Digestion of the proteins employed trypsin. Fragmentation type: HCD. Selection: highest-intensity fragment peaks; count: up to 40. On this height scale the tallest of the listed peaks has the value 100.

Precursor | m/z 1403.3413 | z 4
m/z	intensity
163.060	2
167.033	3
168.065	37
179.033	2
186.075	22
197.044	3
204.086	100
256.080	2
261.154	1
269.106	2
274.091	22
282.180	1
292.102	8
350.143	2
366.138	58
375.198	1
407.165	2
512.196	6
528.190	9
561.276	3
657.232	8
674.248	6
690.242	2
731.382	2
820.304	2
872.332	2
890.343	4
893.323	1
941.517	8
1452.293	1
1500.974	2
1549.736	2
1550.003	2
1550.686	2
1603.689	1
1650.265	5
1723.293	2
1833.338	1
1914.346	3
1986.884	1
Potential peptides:
#1 MHYDQSQPPYYN[Glycan:HexNAc4Hex6Fuc1NeuAc2]VTAM[Oxidation]NVPIAVWNGGK as its M+1 isotope [very likely]
Mods: an N-glycan of composition HexNAc4Hex6Fuc1NeuAc2 on N12 and oxidation on M16; Molecular formula: C235H358N42O111S2; Calculated monoisotopic mass: 5608.3101 Da; Matched intensity: 88%; Bonds covered: 7 of 26; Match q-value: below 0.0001
Peaks accounted for: 168.065 HexNAc-2H2O oxonium; 186.075 HexNAc-H2O oxonium; 204.086 HexNAc oxonium; 261.154 y3; 269.106 b2; 274.091 NeuAc-H2O oxonium; 282.180 int PIA; 292.102 NeuAc oxonium; 366.138 HexHexNAc oxonium; 375.198 y4; 512.196 HexHexNAcFuc oxonium; 528.190 Hex2HexNAc oxonium; 561.276 y5; 657.232 HexHexNAcNeuAc oxonium; 731.382 y7; 872.332 b7-H2O; 890.343 b7; 941.517 y9; 1650.265 Y1(2+); 1723.293 Y1+Fuc(2+)